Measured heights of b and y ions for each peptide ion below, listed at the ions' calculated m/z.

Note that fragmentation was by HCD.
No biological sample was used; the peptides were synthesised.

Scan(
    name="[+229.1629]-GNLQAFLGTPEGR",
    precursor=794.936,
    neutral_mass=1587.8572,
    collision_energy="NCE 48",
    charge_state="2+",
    Mz=[175.119, 232.140, 287.192, 361.183, 401.235, 458.236, 514.319, 538.280, 559.283, 616.305, 642.377, 713.414, 729.389, 860.483, 876.457, 947.495, 973.567, 1030.588, 1075.553],
    rel=[38, 75, 38, 2, 100, 32, 48, 3, 4, 11, 78, 56, 6, 21, 5, 6, 4, 4, 3],
    annotation=["y1", "y2", "b1", "y3", "b2", "y4", "b3", "y10(2+)", "y5", "y6", "b4", "b5", "y7", "b6", "y8", "y9", "b7", "b8", "y10"]
)

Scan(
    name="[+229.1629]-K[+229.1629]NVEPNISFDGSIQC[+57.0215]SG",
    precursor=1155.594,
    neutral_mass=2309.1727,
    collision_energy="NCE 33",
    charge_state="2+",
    Mz=[163.071, 323.102, 451.161, 564.245, 587.428, 670.901, 701.471, 708.298, 744.435, 800.539, 801.948, 830.459, 873.975, 929.582, 994.546, 1074.562, 1140.678, 1253.762, 1340.794, 1381.605, 1487.862, 1602.889, 1746.943],
    rel=[11, 23, 16, 3, 20, 35, 14, 4, 6, 26, 70, 37, 67, 100, 26, 6, 25, 24, 12, 5, 5, 7, 5],
    annotation=["y2", "y3", "y4", "y5", "b1", "b8(2+)", "b2", "y7", "b9(2+)", "b3", "b10(2+)", "b11(2+)", "b12(2+)", "b4", "b14(2+)", "b15(2+)", "b6", "b7", "b8", "y13", "b9", "b10", "b12"]
)

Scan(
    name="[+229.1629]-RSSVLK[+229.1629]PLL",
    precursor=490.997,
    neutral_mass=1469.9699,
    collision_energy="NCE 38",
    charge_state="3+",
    Mz=[132.102, 193.639, 237.155, 245.186, 280.671, 330.206, 342.239, 386.748, 560.335, 565.377, 613.903, 670.445, 699.497, 772.488, 812.581],
    rel=[6, 5, 4, 16, 12, 8, 33, 13, 3, 100, 2, 4, 12, 9, 4],
    annotation=["y1", "b1(2+)", "b2(2+)", "y2", "b3(2+)", "b4(2+)", "y3", "b5(2+)", "b3", "b6(2+)", "b7(2+)", "b8(2+)", "y4", "b5", "y5"]
)

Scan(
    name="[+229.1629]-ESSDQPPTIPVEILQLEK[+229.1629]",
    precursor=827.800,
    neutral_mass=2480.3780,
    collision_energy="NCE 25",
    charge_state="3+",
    Mz=[359.213, 376.276, 505.318, 618.402, 648.304, 649.400, 746.461, 776.362, 853.519, 859.545, 972.629, 1071.516, 1101.672, 1184.600, 1297.793, 1509.763],
    rel=[4, 53, 80, 48, 10, 36, 54, 70, 6, 26, 10, 15, 6, 100, 43, 6],
    annotation=["b1", "y1", "y2", "y3", "b4", "y9(2+)", "y4", "b5", "y13(2+)", "y5", "y6", "b8", "y7", "b9", "y9", "b12"]
)

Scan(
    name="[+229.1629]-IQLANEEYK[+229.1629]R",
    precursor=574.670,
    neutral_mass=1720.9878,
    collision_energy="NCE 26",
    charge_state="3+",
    Mz=[175.119, 343.254, 348.224, 412.745, 471.313, 584.397, 626.348, 655.434, 690.378, 774.445, 898.520, 1027.562],
    rel=[33, 33, 50, 100, 17, 17, 17, 33, 67, 67, 50, 33],
    annotation=["y1", "b1", "y3(2+)", "y4(2+)", "b2", "b3", "y8(2+)", "b4", "y9(2+)", "b9(2+)", "b6", "b7"]
)

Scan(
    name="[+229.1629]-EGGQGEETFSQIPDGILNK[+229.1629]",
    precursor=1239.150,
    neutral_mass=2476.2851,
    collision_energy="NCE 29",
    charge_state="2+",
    Mz=[359.213, 376.276, 416.234, 490.319, 601.314, 603.403, 658.336, 773.508, 787.378, 916.421, 985.588, 1017.469, 1098.672, 1164.537, 1226.731, 1251.569, 1313.763, 1379.628, 1492.712, 1561.879, 1704.791],
    rel=[14, 24, 3, 28, 10, 21, 7, 76, 14, 17, 100, 10, 14, 14, 3, 10, 10, 24, 38, 3, 10],
    annotation=["b1", "y1", "b2", "y2", "b4", "y3", "b5", "y5", "b6", "b7", "y7", "b8", "y8", "b9", "y9", "b10", "y10", "b11", "b12", "y12", "b14"]
)

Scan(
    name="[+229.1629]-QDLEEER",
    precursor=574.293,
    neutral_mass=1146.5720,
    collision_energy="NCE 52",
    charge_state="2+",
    Mz=[175.119, 304.162, 358.229, 433.204, 473.256, 562.247, 586.340, 675.331, 715.382, 790.358, 844.425],
    rel=[84, 47, 22, 12, 100, 3, 21, 21, 17, 2, 3],
    annotation=["y1", "y2", "b1", "y3", "b2", "y4", "b3", "y5", "b4", "y6", "b5"]
)

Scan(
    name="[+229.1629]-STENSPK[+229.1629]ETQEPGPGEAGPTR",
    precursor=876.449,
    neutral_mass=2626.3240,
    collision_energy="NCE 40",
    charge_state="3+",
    Mz=[175.119, 317.202, 373.219, 392.701, 418.250, 430.241, 469.738, 501.278, 547.292, 601.843, 630.321, 661.335, 666.364, 687.342, 716.888, 748.367, 780.917, 784.395, 841.416, 845.420, 891.963, 893.965, 922.476, 938.469, 940.489, 984.005, 999.513, 1041.027, 1064.034, 1067.512, 1099.552, 1105.548, 1128.063, 1156.072, 1176.590, 1195.570, 1227.113, 1296.618, 1331.721, 1425.661, 1432.768, 1689.870],
    rel=[16, 13, 5, 2, 8, 12, 2, 36, 18, 10, 3, 20, 18, 5, 8, 22, 17, 14, 12, 28, 1, 4, 10, 100, 21, 4, 3, 4, 5, 13, 2, 1, 2, 2, 2, 7, 10, 15, 2, 7, 1, 2],
    annotation=["y1", "b1", "y3", "y8(2+)", "b2", "y4", "y10(2+)", "y5", "b3", "b7(2+)", "y6", "b4", "b8(2+)", "y7", "b9(2+)", "b5", "b10(2+)", "y8", "y9", "b6", "y15(2+)", "b12(2+)", "b13(2+)", "y10", "y16(2+)", "y17(2+)", "b15(2+)", "y18(2+)", "b16(2+)", "y11", "b17(2+)", "y19(2+)", "b18(2+)", "y20(2+)", "b19(2+)", "y12", "b20(2+)", "y13", "b8", "y14", "b9", "b11"]
)

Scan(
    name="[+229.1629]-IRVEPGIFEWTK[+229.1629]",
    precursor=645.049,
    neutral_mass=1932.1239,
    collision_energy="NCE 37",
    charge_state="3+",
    Mz=[239.165, 250.181, 299.716, 332.205, 343.254, 364.237, 376.276, 412.763, 441.274, 477.323, 497.816, 499.355, 571.350, 598.424, 635.871, 663.403, 727.466, 728.911, 779.435, 792.445, 881.541, 939.514, 994.625, 1141.693, 1206.672, 1270.736],
    rel=[1, 11, 3, 5, 4, 50, 57, 5, 42, 100, 42, 3, 41, 1, 59, 62, 11, 7, 3, 28, 18, 18, 15, 4, 7, 12],
    annotation=["y2(2+)", "b2(2+)", "b3(2+)", "y3(2+)", "b1", "b4(2+)", "y1", "b5(2+)", "b6(2+)", "y2", "b7(2+)", "b2", "b8(2+)", "b3", "b9(2+)", "y3", "b4", "b10(2+)", "b11(2+)", "y4", "b6", "y5", "b7", "b8", "y8", "b9"]
)

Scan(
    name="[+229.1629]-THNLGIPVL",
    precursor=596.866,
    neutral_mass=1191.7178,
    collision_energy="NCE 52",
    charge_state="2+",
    Mz=[132.102, 231.170, 328.223, 331.218, 348.206, 376.716, 468.277, 582.320, 695.404, 752.425],
    rel=[3, 23, 5, 53, 6, 13, 100, 77, 17, 21],
    annotation=["y1", "y2", "y3", "b1", "b4(2+)", "b5(2+)", "b2", "b3", "b4", "b5"]
)

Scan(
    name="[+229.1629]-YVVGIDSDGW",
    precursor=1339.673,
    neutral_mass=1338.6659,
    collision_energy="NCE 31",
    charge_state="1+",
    Mz=[393.234, 492.302, 591.370, 648.392, 761.476, 876.503, 963.535, 1078.562, 1135.583],
    rel=[65, 100, 75, 60, 33, 72, 7, 68, 17],
    annotation=["b1", "b2", "b3", "b4", "b5", "b6", "b7", "b8", "b9"]
)